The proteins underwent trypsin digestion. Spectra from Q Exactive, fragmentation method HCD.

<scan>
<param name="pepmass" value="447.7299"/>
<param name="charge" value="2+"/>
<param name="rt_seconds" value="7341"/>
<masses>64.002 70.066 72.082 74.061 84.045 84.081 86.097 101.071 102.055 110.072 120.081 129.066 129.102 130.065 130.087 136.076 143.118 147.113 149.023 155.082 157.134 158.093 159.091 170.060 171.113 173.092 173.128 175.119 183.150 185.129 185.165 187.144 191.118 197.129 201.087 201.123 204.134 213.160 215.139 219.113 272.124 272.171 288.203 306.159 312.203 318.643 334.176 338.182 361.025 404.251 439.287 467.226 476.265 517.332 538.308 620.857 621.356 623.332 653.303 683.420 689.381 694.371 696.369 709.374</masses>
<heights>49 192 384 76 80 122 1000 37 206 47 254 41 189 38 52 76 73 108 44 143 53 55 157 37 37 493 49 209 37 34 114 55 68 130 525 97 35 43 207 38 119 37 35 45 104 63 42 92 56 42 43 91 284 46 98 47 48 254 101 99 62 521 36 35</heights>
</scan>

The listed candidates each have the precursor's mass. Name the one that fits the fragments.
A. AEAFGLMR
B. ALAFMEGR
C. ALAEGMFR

Candidate A. Matching the b and y ions to the spectrum gives 7 for A, 2 for B and 2 for C.

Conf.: 0.98
Annotated peaks: 84.05 immonium E-H2O; 86.10 immonium L/I; 102.06 immonium E; 120.08 immonium F; 143.12 GL-CO internal; 158.09 y1-NH3; 171.11 GL internal; 173.09 a2; 175.12 y1; 191.12 AF-CO internal; 201.09 b2; 219.11 AF internal; 272.12 b3; 306.16 y2; 476.27 y4; 623.33 y5; 694.37 y6